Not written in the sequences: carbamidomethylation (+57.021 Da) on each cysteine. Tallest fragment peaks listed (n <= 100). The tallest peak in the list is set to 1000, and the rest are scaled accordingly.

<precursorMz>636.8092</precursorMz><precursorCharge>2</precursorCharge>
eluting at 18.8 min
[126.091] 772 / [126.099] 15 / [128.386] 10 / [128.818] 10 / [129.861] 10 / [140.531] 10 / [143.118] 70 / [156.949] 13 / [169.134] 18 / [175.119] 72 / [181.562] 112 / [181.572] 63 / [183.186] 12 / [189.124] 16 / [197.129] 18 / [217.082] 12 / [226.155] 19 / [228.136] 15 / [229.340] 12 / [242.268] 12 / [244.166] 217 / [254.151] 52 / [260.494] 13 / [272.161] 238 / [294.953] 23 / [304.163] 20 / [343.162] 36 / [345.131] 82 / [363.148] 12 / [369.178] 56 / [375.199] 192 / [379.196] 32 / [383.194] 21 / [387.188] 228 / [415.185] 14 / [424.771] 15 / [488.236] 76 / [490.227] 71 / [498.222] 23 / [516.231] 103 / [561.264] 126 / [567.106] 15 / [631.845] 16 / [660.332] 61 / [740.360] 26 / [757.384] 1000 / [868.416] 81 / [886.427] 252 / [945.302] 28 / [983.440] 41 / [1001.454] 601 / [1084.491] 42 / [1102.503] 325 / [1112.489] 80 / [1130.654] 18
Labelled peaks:
- y1 +R, 175.119
- y2 +E, 304.163
- y3 +A, 375.199
- y4 +D, 490.227
- y5 +A, 561.264
- y6 +V, 660.332
- y7 +P, 757.384
- y7²⁺, 379.196
- y8 +E, 886.427
- y9 +D, 1001.454
- y10 +T, 1102.503
- b2 +K(ac)T, 272.161
- b3 +D, 387.188
- b4 +E, 516.231
- y7-NH3, 740.360
- y8-H2O, 868.416
- y9-H2O, 983.440
- y10-H2O, 1084.491
- b2-H2O, 254.151
- b3-H2O, 369.178
- b4-H2O, 498.222
- b7-H2O²⁺, 383.194
- a1, 143.118
- a2, 244.166
- a4, 488.236
- int(PV-CO), 169.134
- int(PV), 197.129
- int(TD), 217.082
- immonium K(ac)-NH3, 126.091
Proposed sequence: K(ac)TDEPVADAER (very high, 99%)
PTMs: acetylation on K1
Chemical formula: C52H85N15O22
Precursor error: +3.5 ppm
Backbone bonds with an ion: 10 of 10
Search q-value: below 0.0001
From protein: H/ACA ribonucleoprotein complex non-core subunit NAF1 (NAF1, P53919)
Organism: Saccharomyces cerevisiae
Order not fixed by the main ion series: none

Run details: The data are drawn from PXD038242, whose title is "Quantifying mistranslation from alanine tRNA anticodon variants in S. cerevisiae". Sample origin: Saccharomyces cerevisiae. The protease here was trypsin. The mass spectrometer used was Orbitrap Eclipse, with HCD as the fragmentation method.